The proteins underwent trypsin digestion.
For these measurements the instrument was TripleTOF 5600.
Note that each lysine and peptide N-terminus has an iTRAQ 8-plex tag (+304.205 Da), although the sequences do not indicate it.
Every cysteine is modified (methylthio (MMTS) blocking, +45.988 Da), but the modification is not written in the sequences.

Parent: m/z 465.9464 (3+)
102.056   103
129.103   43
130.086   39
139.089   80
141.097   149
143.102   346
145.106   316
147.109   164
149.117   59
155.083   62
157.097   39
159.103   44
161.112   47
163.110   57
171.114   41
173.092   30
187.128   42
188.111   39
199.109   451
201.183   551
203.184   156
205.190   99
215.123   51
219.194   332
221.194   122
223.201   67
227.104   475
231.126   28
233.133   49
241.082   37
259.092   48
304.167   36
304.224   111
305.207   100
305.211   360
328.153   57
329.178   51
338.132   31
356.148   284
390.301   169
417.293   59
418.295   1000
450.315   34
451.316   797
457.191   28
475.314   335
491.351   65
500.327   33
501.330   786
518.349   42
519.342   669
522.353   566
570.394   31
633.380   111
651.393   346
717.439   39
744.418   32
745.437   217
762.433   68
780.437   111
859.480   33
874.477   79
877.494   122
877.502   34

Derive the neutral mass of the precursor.
Evaluating 3 × (m/z − 1.00728) gives 1394.817 Da.

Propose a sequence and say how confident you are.
ITPEEAK
Match confidence: 99%

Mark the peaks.
| m/z | ion |
|---|---|
| 102.056 | immonium E |
| 171.114 | int(TP-CO) |
| 199.109 | int(TP) |
| 227.104 | int(PE) |
| 241.082 | int(EE-H2O) |
| 259.092 | int(EE) |
| 305.211 | intact tag |
| 390.301 | a(1) |
| 418.295 | b(1) |
| 451.316 | y(1) |
| 457.191 | int(TPEE) |
| 491.351 | a(2) |
| 501.330 | b(2)-H2O |
| 519.342 | b(2) |
| 522.353 | y(2) |
| 633.380 | y(3)-H2O |
| 651.393 | y(3) |
| 717.439 | a(4) |
| 745.437 | b(4) |
| 762.433 | y(4)-H2O |
| 780.437 | y(4) |
| 859.480 | y(5)-H2O |
| 874.477 | b(5) |
| 877.494 | y(5) |

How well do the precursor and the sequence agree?
Since the calculated m/z is 465.9483, the error works out to -4.1 ppm.

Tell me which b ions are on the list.
b1, b2, b4 and b5.

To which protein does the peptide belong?
Small ribosomal subunit protein eS4, X isoform (RPS4X, P62701), residues 114 to 120.

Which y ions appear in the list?
y1, y2, y3, y4 and y5.